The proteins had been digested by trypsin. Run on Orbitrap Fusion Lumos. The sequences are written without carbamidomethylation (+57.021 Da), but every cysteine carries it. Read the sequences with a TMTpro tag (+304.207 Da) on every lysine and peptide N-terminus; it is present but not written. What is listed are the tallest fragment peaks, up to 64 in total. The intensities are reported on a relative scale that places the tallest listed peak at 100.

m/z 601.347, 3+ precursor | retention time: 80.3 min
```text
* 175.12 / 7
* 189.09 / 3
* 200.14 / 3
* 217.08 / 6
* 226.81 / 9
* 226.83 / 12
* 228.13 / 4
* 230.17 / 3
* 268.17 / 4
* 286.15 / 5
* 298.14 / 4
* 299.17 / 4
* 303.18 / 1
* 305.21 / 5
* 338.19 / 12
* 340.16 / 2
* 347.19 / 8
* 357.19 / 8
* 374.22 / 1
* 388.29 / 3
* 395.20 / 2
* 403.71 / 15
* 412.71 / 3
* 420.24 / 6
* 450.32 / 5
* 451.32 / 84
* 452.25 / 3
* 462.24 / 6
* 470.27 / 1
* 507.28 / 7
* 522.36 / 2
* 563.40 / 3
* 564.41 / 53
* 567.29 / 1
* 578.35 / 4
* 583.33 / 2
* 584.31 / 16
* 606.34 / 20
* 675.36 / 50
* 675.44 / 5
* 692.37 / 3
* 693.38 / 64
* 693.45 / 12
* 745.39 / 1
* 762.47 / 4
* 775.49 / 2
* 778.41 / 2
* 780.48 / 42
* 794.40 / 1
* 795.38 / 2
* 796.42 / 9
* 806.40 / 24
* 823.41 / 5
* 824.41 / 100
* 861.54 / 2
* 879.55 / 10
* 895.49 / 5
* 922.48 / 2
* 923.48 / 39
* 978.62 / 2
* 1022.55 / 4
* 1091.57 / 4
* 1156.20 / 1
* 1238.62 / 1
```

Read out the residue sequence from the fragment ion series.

The precursor sits at m/z 601.347 with charge 3+, so the neutral mass is 1801.019 Da.

The y-ion series, read from the C-terminus, with a start of 19.018 (water plus a proton):
y1 451.32: +432.30 = K(+304.21)
y2 564.41: +113.09 = L/I
y3 693.45: +129.04 = E
y4 780.48: +87.03 = S
y5 879.55: +99.07 = V
y6 978.62: +99.07 = V
The whole peptide (MH+) lies 823.41 above the last y ion, matching an unresolved gap

b-ion ladder, read starting at the N-terminus, from a single proton (1.007):
b1 420.24: +419.23 = D with the terminal +304.21
b2 507.28: +87.04 = S
b3 606.34: +99.06 = V
b4 693.38: +87.04 = S
b5 824.41: +131.03 = M
b6 923.48: +99.07 = V
b7 1022.55: +99.07 = V
b9 1238.62: +216.07 = a gap (could be D + T, or E + S, in either order)
(MH+ - H2O) less the final b ion: 545.40 = a gap (could be K(+304.21) + L/I, in either order)

Match: DSVSMVVSELK, calculated mass 1801.015 Da. These steps cannot tell L from I.

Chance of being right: 99%
Assigned peaks: 451.32 = y1 | 564.41 = y2 | 693.45 = y3 | 780.48 = y4 | 879.55 = y5 | 978.62 = y6 | 420.24 = b1 | 507.28 = b2 | 606.34 = b3 | 693.38 = b4 | 824.41 = b5 | 923.48 = b6 | 1022.55 = b7 | 1238.62 = b9 | 675.44 = y3-H2O | 762.47 = y4-H2O | 861.54 = y5-H2O | 675.36 = b4-H2O | 806.40 = b5-H2O | 1091.57 = b8-H2O | 578.35 = a3 | 796.42 = a5 | 895.49 = a6 | 189.09 = int. SE-CO | 217.08 = int. SE | 305.21 = intact tag